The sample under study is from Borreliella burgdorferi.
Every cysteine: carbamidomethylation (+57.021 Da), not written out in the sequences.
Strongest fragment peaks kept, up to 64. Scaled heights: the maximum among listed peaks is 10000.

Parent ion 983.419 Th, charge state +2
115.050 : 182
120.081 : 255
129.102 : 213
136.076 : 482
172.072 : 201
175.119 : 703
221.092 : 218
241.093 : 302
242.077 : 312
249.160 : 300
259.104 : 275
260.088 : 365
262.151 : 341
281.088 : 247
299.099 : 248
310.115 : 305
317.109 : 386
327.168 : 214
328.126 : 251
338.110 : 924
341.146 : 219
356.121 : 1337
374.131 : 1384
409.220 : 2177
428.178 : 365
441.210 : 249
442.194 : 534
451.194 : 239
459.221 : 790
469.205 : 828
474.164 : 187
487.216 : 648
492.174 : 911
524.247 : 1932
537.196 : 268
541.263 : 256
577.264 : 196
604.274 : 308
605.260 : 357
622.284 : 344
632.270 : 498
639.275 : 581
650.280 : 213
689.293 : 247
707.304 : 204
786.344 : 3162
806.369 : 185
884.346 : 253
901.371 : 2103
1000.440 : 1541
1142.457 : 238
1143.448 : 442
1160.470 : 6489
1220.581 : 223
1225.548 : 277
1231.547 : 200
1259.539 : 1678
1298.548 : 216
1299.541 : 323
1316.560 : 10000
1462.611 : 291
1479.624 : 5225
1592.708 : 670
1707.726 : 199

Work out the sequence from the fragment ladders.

Since the precursor at m/z 983.419 has charge 2+, its neutral mass is 1964.823 Da.

The y-ion series, read from the C-terminus, with a start of 19.018 (water plus a proton):
y1 175.119: +156.101 = R
y2 262.151: +87.032 = S
y3 409.220: +147.069 = F
y4 524.247: +115.027 = D
y5 639.275: +115.028 = D
y6 786.344: +147.069 = F
y7 901.371: +115.027 = D
y8 1000.440: +99.069 = V
y9 1160.470: +160.030 = C(+57.02)
y10 1259.539: +99.069 = V
y11 1316.560: +57.021 = G
y12 1479.624: +163.064 = Y
y13 1592.708: +113.084 = L/I
y14 1707.726: +115.018 = D
Whole peptide (MH+) minus the last y ion: 258.10 = maybe E + E

b series | from N-terminus | start H+ (1.007):
b? 115.050: +114.043 = maybe N, or G + G
b? 172.072: +57.022 = G
b? 259.104: +87.032 = S
b? 374.131: +115.027 = D
b? 487.216: +113.085 = L/I
b? 650.280: +163.064 = Y
b? 707.304: +57.024 = G
b? 806.369: +99.065 = V

From these steps alone: [gap 114.043]GSDLYGVCVDFDDFSR. L = Leu or Ile.

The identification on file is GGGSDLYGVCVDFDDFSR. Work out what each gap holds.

GG weighs 114.043, for the gap of 114.043.
The peptide's calculated mass is 1964.821 Da.

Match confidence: near certain, 99%
Assignments:
ion	m/z
y11	1316.560
y9	1160.470
y12	1479.624
y6	786.344
y3	409.220
y7	901.371
y4	524.247
y10	1259.539
y8	1000.440
b5	374.131
b5-H2O	356.121
b6-H2O	469.205
a6	459.221
y1	175.119
y13	1592.708
b6	487.216
y5	639.275
b7-H2O	632.270
Y immonium	136.076
y9-NH3	1143.448
internal GGSD	317.109
internal GSD	260.088
a7	622.284
y2	262.151
y11-NH3	1299.541
internal GSD-H2O	242.077
b4-H2O	241.093
b4	259.104
F immonium	120.081
y7-NH3	884.346
b8-H2O	689.293
y9-H2O	1142.457
internal YG	221.092
y11-H2O	1298.548
b7	650.280
b8	707.304
b3	172.072
y14	1707.726
b9	806.369
b2	115.050